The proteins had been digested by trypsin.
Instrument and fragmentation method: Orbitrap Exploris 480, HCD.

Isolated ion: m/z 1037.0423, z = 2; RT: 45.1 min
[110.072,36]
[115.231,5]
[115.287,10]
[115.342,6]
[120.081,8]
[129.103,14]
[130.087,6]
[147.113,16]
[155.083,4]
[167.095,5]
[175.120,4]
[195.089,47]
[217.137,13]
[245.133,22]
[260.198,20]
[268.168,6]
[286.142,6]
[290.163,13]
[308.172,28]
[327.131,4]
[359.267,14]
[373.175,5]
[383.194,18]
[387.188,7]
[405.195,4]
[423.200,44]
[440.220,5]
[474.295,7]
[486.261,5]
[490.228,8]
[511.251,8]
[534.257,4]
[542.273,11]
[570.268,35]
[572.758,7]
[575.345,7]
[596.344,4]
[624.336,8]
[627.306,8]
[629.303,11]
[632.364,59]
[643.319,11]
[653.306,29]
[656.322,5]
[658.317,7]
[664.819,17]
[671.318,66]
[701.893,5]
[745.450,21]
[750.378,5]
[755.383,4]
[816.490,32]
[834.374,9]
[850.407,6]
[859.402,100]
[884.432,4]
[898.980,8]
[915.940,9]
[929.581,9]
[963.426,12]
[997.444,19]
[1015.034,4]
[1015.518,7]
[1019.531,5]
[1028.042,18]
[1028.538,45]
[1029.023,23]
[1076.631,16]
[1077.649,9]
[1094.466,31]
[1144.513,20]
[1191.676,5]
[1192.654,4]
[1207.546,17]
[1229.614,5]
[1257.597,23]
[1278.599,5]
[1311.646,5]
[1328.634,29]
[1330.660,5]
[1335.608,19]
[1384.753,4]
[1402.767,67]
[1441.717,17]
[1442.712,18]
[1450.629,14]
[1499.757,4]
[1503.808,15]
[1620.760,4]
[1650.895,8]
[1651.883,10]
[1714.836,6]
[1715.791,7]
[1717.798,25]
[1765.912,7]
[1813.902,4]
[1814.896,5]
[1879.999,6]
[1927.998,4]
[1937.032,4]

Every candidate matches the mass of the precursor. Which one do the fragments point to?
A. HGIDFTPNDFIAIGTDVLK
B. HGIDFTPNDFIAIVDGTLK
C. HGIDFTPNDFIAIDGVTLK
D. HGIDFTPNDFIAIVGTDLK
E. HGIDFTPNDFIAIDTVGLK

It is A, HGIDFTPNDFIAIGTDVLK.

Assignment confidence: confident
Matched peaks:
- imm H, 110.07
- imm F, 120.08
- y_1-H2O, 129.10
- y_1-NH3, 130.09
- y_1, 147.11
- a_2, 167.10
- b_2, 195.09
- y_2, 260.20
- int. GID, 286.14
- b_3-H2O, 290.16
- b_3, 308.17
- int. PND, 327.13
- y_3, 359.27
- int. GTDV, 373.18
- int. IGTD, 387.19
- b_4-H2O, 405.20
- b_4, 423.20
- y_4, 474.30
- b_9-H2O 2+, 490.23
- a_5, 542.27
- b_5, 570.27
- b_10 2+, 572.76
- y_5, 575.35
- y_11 2+, 596.34
- b_11 2+, 629.30
- y_6, 632.36
- a_6, 643.32
- b_6-H2O, 653.31
- b_12 2+, 664.82
- b_6, 671.32
- y_13 2+, 701.89
- y_7, 745.45
- y_8, 816.49
- y_9, 929.58
- b_9, 997.44
- precursor-H2O 2+, 1028.04
- precursor-NH3 2+, 1028.54
- y_10, 1076.63
- b_10, 1144.51
- y_11, 1191.68
- b_11, 1257.60
- b_12, 1328.63
- y_13-H2O, 1384.75
- y_13, 1402.77
- b_13, 1441.72
- b_13 13C, 1442.71
- y_14, 1503.81
- y_15, 1650.90
- b_16, 1714.84
- y_16, 1765.91
- b_17, 1813.90
- b_17 13C, 1814.90